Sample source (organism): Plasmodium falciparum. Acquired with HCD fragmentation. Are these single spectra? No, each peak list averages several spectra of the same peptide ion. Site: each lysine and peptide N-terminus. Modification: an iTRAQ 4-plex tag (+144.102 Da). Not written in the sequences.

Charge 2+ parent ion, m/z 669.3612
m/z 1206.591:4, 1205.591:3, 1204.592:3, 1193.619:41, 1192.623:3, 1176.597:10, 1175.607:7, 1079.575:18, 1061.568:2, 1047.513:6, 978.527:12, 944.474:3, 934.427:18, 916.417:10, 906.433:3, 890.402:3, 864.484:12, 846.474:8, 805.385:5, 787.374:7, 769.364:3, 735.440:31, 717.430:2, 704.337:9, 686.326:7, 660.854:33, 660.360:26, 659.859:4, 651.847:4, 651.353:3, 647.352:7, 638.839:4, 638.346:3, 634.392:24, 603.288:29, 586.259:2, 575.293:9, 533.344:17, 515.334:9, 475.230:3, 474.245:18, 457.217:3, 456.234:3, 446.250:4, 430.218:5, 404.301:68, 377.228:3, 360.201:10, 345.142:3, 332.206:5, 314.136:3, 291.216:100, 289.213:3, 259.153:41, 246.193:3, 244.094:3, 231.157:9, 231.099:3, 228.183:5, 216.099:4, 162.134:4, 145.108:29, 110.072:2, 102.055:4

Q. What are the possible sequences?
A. NTNETTEIK
Certainty: 99%

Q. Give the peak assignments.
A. 102.055 E immonium | 145.108 tag ion | 216.099 int. TN | 231.099 int. ET | 231.157 a1 | 244.094 int. NE | 259.153 b1 | 291.216 y1 | 332.206 a2 | 345.142 int. TNE | 360.201 b2 | 404.301 y2 | 446.250 a3 | 456.234 b3-H2O | 457.217 b3-NH3 | 474.245 b3 | 515.334 y3-H2O | 533.344 y3 | 575.293 a4 | 586.259 b4-NH3 | 603.288 b4 | 634.392 y4 | 660.360 p-H2O²⁺ | 660.854 p-NH3²⁺ | 686.326 b5-H2O | 704.337 b5 | 717.430 y5-H2O | 735.440 y5 | 787.374 b6-H2O | 805.385 b6 | 846.474 y6-H2O | 864.484 y6 | 906.433 a7 | 916.417 b7-H2O | 934.427 b7 | 978.527 y7 | 1047.513 b8 | 1061.568 y8-H2O | 1079.575 y8

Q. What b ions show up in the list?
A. b1, b2, b3, b4, b5, b6, b7 and b8.